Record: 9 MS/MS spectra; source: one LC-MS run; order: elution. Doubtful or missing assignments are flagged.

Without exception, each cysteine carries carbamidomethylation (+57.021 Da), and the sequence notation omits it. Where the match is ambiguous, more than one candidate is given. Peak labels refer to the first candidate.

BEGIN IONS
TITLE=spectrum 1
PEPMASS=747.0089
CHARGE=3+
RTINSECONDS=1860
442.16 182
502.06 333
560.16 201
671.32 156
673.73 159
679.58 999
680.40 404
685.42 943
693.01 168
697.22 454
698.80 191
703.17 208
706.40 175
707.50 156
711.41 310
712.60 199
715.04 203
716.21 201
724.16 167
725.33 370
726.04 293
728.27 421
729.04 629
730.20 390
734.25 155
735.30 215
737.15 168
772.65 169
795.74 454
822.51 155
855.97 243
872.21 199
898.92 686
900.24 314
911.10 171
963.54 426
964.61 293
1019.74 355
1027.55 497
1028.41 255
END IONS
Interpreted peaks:
502.06 → y(8)²⁺
673.73 → y(11)²⁺ +TEN
898.92 → y(15)²⁺
963.54 → y(16)²⁺ +E
1027.55 → y(17)²⁺ +Q
685.42 → y(17)³⁺
442.16 → b(4)
Proposed peptide: LAQESTM[Oxidation]DTENDKQQLNEK at M+1
Probability: 45%
Lower-ranked matches: none of these [55%]
Observed mass: 2238.005 Da (M+1 peak)

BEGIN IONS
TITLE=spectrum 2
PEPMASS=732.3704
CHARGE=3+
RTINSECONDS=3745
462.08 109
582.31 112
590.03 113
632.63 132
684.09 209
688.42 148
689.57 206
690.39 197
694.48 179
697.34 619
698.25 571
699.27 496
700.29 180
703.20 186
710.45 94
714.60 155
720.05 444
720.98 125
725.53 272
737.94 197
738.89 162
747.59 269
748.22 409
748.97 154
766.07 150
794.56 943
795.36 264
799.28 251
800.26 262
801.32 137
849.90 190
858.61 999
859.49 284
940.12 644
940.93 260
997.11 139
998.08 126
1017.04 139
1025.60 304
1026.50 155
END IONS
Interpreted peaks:
710.45 → y(6)
694.48 → y(12)²⁺
737.94 → y(13)²⁺ +S
794.56 → y(14)²⁺ +I
858.61 → y(15)²⁺ +Q
940.12 → y(16)²⁺ +Y
462.08 → b(5)-H2O
Proposed peptide: SGGN[Deamidated]YQISYLENSAHLTIVK
Probability: 55%
Lower-ranked matches: SGGNYQ[Deamidated]ISYLENSAHLTIVK [10%]; SGGNYQISYLENSAHLTIVK at M+1 [10%]; none of these [25%]
Observed mass: 2194.089 Da

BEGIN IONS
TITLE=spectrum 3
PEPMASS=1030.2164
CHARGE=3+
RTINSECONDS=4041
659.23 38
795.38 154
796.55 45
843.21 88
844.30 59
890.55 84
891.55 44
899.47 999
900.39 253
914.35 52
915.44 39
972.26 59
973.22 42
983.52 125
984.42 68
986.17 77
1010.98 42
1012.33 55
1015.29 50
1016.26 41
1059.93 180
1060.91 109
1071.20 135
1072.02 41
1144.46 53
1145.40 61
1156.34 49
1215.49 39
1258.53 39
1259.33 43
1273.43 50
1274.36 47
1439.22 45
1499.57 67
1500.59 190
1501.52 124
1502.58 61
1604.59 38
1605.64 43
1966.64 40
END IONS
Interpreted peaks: none
Proposed peptide: no confident match
Observed mass: 3087.627 Da

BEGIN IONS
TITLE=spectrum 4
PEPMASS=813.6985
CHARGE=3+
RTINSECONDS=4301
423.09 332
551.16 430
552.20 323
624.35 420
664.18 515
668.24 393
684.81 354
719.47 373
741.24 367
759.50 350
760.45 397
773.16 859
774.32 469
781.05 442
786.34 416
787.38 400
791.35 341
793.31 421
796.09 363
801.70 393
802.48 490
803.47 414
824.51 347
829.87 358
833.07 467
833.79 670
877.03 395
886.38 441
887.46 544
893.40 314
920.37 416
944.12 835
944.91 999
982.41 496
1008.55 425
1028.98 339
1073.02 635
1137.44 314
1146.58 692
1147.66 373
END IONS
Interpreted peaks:
423.09 → y(3) +EFK
551.16 → y(4) +Q
664.18 → y(5) +I
893.40 → y(7) +TQ
759.50 → y(12)²⁺
833.07 → y(13)²⁺ +F
773.16 → b(15)²⁺
1073.02 → b(20)²⁺
1146.58 → b(21)²⁺ +F
1008.55 → b(19)²⁺ or b(11)
Proposed peptide: AGAEGSSN[Deamidated]VFSM[Oxidation]FDQTQIQEFK at M+1
Probability: 65%
Lower-ranked matches: AGAEGSSNVFSM[Oxidation]FDQTQ[Deamidated]IQEFK at M+1 [15%]; none of these [20%]
Observed mass: 2438.074 Da (M+1 peak)

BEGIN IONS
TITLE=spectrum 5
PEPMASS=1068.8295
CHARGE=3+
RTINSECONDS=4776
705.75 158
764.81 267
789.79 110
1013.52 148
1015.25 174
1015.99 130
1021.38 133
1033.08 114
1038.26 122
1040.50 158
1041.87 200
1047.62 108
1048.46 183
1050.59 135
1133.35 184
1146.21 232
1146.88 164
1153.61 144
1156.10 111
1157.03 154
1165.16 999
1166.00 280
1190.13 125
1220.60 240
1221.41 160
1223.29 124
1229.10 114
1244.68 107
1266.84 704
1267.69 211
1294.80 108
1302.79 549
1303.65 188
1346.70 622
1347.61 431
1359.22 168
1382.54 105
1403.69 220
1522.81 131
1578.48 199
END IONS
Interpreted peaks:
1266.84 → y(24)²⁺
1346.70 → y(25)²⁺ +C
1021.38 → y(29)³⁺
1040.50 → b(11)
1153.61 → b(12) +I
1146.21 → b(23)²⁺
Proposed peptide: AAAANLCPGDVILAIDGFGTESM[Oxidation]THADAQDR at M+1
Probability: 50%
Lower-ranked matches: none of these [50%]
Observed mass: 3203.467 Da (M+1 peak)

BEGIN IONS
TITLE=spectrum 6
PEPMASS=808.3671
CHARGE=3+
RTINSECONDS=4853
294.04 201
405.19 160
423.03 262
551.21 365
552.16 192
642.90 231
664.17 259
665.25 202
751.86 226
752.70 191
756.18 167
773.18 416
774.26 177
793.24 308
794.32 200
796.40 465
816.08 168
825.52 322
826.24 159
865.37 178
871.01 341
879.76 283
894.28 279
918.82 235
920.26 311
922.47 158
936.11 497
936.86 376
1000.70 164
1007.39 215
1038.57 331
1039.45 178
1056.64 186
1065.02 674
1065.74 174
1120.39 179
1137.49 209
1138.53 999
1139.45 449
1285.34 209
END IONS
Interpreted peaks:
294.04 → y(2) +FK
423.03 → y(3) +E
551.21 → y(4) +Q
664.17 → y(5) +I
793.24 → y(6) +Q[Deamidated]
894.28 → y(7) +T
1137.49 → y(9) +DQ
751.86 → y(12)²⁺ +SMF
825.52 → y(13)²⁺ +F
773.18 → b(9)
920.26 → b(10) +F
1007.39 → b(11) +S
1285.34 → b(13) +MF
879.76 → b(17)²⁺
936.11 → b(18)²⁺ +I
1000.70 → b(19)²⁺ +Q
1065.02 → b(20)²⁺ +E
1138.53 → b(21)²⁺ +F
1120.39 → y(9)-NH3
871.01 → b(17)-H2O²⁺
642.90 → y(10)²⁺ or b(13)²⁺
774.26 → b(9) isotope
794.32 → y(6) isotope
Proposed peptide: AGAEGSSNVFSMFDQTQ[Deamidated]IQEFK at M+1
Probability: 70%
Lower-ranked matches: AGAEGSSNVFSMFDQ[Deamidated]TQIQEFK at M+1 [20%]
Observed mass: 2422.079 Da (M+1 peak)

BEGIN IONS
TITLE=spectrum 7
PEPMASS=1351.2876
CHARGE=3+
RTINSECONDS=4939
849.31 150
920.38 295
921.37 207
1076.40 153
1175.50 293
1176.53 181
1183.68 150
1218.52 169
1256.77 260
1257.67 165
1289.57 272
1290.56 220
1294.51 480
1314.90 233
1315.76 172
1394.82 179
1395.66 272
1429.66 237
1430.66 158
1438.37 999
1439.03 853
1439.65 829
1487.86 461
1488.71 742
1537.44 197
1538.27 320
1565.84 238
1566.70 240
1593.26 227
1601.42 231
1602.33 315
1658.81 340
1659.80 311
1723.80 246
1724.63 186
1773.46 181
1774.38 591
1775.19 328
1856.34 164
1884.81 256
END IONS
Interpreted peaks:
920.38 → y(8)
1218.52 → y(12)
1289.57 → y(13) +A
1395.66 → y(26)²⁺
1439.03 → y(27)²⁺ +S
1488.71 → y(28)²⁺ +V
1538.27 → y(29)²⁺ +V
1774.38 → y(33)²⁺
1183.68 → y(33)³⁺
1856.34 → y(34)²⁺ +Y
1884.81 → y(35)²⁺ +G
1294.51 → y(36)³⁺ +L
1076.40 → b(10)
1175.50 → b(11) +V
1537.44 → b(14) +SCD
1658.81 → b(32)²⁺
1773.46 → b(34)²⁺ +ND
849.31 → y(7) or b(8)
1593.26 → b(31)-H2O²⁺ or y(30)-H2O²⁺
1602.33 → y(30)²⁺ or b(31)²⁺
921.37 → y(8) isotope
1176.53 → b(11) isotope
1290.56 → y(13) isotope
Proposed peptide: GILGYTEDQVVSCDFN[Deamidated]SN[Deamidated]SHSSTFDAGAGIALNDNFVK
Probability: 55%
Lower-ranked matches: none of these [45%]
Observed mass: 4050.841 Da

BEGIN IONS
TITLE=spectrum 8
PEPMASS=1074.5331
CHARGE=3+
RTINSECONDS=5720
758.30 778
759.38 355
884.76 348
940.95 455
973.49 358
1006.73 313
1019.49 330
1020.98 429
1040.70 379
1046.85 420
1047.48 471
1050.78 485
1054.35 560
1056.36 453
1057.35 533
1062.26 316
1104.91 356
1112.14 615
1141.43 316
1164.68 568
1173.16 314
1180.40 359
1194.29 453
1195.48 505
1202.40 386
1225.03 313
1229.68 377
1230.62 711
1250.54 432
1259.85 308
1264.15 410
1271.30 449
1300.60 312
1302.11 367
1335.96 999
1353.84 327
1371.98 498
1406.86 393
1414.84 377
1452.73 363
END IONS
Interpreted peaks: none
Proposed peptide: unassigned
Observed mass: 3220.577 Da

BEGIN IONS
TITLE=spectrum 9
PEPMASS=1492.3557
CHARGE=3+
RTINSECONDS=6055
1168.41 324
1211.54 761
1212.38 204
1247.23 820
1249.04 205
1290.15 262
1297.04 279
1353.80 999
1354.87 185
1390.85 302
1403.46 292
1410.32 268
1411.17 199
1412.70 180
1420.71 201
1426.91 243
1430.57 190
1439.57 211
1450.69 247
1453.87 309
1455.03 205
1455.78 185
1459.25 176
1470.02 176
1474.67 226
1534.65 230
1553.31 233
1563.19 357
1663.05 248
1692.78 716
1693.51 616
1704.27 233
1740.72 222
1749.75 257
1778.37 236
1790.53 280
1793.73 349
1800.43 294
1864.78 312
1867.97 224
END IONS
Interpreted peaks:
1168.41 → y(20)²⁺
1211.54 → y(21)²⁺ +S
1247.23 → y(22)²⁺ +A
1297.04 → y(23)²⁺ +V
1353.80 → y(24)²⁺ +N
1403.46 → y(25)²⁺ +V
1534.65 → y(27)²⁺ +DF
1692.78 → y(30)²⁺ +SDD
1749.75 → y(31)²⁺ +L
1864.78 → y(33)²⁺ +ET
1459.25 → b(27)²⁺
Proposed peptide: TSVSEMLETLSDDDFVNVASFNSNAQDVSCFQHLVQAN[Deamidated]VR
Probability: 30%
Lower-ranked matches: TSVSEMLETLSDDDFVNVASFNSNAQDVSCFQHLVQ[Deamidated]ANVR [20%]; TSVSEMLETLSDDDFVNVASFNSNAQDVSCFQ[Deamidated]HLVQANVR [20%]; TSVSEMLETLSDDDFVNVASFN[Deamidated]SNAQDVSCFQHLVQANVR [5%]; none of these [25%]
Too few site-determining ions to place the modification firmly.
Observed mass: 4474.045 Da

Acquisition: Cleavage enzyme: trypsin. Peptides were fragmented with CID. Low-resolution MS/MS; allow 0.5 m/z on fragment masses.